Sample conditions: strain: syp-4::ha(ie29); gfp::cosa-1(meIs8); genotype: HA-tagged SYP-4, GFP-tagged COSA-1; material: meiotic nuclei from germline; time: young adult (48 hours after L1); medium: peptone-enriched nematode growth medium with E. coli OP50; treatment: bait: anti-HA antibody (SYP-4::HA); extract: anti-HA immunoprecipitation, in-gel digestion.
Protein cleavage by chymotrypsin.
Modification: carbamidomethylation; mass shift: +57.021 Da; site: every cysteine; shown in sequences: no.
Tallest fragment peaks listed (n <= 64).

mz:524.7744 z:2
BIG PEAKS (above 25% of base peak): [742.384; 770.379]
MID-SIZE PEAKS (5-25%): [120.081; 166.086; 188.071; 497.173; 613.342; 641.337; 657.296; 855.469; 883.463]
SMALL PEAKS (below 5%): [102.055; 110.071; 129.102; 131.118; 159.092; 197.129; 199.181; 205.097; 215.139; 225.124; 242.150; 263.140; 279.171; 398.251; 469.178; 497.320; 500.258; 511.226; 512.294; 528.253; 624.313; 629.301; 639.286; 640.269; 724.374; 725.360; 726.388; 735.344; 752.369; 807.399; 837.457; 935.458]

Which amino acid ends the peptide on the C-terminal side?
The residue is phenylalanine (F).

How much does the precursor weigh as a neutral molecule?
Applying (m/z − 1.00728) × 2 yields 1047.534 Da.

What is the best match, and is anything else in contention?
IQRNEEIF (0.99)

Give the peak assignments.
- y1, 166.09
- y2, 279.17
- y6, 807.40
- y7, 935.46
- b2, 242.15
- b3, 398.25
- b4, 512.29
- b5, 641.34
- b6, 770.38
- b7, 883.46
- b2-NH3, 225.12
- b5-NH3, 624.31
- b6-H2O, 752.37
- a5, 613.34
- a6, 742.38
- a7, 855.47
- internal QRNE, 528.25
- immonium E, 102.06
- immonium F, 120.08

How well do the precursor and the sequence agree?
From the calculated m/z, 524.7747, an error of -0.6 ppm follows.

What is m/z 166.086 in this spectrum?
At m/z 166.086: y1, corresponding to the last residue (F), charge 1+.